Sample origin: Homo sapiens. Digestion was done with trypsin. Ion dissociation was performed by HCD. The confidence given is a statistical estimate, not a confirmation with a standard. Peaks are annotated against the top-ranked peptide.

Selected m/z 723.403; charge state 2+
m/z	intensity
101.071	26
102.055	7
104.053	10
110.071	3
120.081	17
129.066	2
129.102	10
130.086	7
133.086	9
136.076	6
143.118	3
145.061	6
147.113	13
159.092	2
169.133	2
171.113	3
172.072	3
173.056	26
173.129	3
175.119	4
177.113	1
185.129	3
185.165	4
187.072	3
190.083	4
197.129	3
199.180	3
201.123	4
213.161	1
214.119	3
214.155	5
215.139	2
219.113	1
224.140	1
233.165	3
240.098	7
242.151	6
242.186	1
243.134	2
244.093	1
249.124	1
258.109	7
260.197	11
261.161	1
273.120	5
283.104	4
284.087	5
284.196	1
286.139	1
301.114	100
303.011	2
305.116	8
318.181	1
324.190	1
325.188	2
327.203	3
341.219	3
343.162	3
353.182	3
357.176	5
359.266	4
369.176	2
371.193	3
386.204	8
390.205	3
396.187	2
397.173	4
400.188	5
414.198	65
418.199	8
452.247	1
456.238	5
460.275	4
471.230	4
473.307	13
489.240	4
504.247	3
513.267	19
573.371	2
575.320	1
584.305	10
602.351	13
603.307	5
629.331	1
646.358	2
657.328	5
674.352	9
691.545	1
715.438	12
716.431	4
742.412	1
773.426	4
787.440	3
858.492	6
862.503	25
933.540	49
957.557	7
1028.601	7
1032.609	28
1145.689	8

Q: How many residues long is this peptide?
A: Length: 12 residues.

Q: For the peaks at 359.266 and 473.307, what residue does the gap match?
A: The gap comes to 114.041. The residue that fits is asparagine (N), residue mass 114.043.

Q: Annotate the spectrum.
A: 147.113: y1, 260.197: y2, 359.266: y3, 473.307: y4, 602.351: y5, 715.438: y6, 862.503: y7, 933.540: y8, 1032.609: y9, 1145.689: y10, 173.056: b1, 301.114: b2, 414.198: b3, 513.267: b4, 584.305: b5, 129.102: y1-H2O, 130.086: y1-NH3, 242.186: y2-H2O, 283.104: b2-H2O, 284.087: b2-NH3, 396.187: b3-H2O, 397.173: b3-NH3, 145.061: a1, 273.120: a2, 386.204: a3, 143.118: int. VA-CO, 171.113: int. VA, 185.165: int. LV-CO, 213.161: int. LV, 214.119: int. NV, 214.155: int. QL-CO, 215.139: int. LE-CO, 219.113: int. AF, 233.165: int. FL-CO, 242.151: int. QL, 243.134: int. LE, 244.093: int. EN, 261.161: int. FL, 284.196: int. LVA, 318.181: int. VAF, 327.203: int. NVL, 341.219: int. QLV, 343.162: int. ENV, 357.176: int. LEN, 390.205: int. FLE, 504.247: int. FLEN, 101.071: imm(Q), 102.055: imm(E), 120.081: imm(F)

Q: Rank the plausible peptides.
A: {"[Carbamyl]-EQLVAFLENVLK": "99%"}

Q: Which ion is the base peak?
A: m/z 301.114 is assigned as b2, that is, the first 2 residues (EQ), charge 1+.

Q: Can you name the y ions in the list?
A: y1, y2, y3, y4, y5, y6, y7, y8, y9 and y10.